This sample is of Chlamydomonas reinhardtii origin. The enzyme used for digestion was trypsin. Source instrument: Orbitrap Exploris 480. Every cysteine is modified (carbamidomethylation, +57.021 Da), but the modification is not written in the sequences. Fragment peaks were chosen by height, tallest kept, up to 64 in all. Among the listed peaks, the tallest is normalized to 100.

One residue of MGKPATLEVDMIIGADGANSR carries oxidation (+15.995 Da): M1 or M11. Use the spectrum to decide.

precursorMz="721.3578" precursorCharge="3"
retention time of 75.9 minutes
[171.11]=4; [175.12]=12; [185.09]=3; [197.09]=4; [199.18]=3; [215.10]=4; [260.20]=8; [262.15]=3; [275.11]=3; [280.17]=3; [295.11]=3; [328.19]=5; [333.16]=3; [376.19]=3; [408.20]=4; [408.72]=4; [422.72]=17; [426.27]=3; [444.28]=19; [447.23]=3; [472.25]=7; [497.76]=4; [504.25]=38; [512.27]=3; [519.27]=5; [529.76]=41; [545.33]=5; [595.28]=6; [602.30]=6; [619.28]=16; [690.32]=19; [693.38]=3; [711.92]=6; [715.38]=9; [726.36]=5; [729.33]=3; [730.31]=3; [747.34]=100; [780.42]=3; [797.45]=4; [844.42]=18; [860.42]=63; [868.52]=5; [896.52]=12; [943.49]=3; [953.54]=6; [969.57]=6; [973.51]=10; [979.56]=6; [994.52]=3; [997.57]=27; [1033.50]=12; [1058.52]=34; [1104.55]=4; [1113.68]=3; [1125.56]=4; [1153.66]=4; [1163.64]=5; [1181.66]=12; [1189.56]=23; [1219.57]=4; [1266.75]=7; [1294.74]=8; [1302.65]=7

The modified residue is M1: M[Oxidation]GKPATLEVDMIIGADGANSR. b10++ at 529.76, b8+ at 844.42 and b10+ at 1058.52 can be matched with the modification on M1, but not with it on M11.

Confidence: secure, 99%
Fragment ions: y1+ = 175.12 | y2+ = 262.15 | y3+ = 376.19 | y4+ = 447.23 | y5+ = 504.25 | y6+ = 619.28 | y7+ = 690.32 | y8+ = 747.34 | y9+ = 860.42 | y10+ = 973.51 | y11+ = 1104.55 | y12+ = 1219.57 | b3+ = 333.16 | b6+ = 602.30 | b7+ = 715.38 | b8+ = 844.42 | b8++ = 422.72 | b9+ = 943.49 | b9++ = 472.25 | b10+ = 1058.52 | b10++ = 529.76 | b11+ = 1189.56 | b11++ = 595.28 | b12+ = 1302.65 | y8-H2O+ = 729.33 | y8-NH3+ = 730.31 | b8-CH4SO+ = 780.42 | b10-CH4SO+ = 994.52 | b11-CH4SO+ = 1125.56 | IG internal = 171.11 | VD internal = 215.10 | PATLE internal = 512.27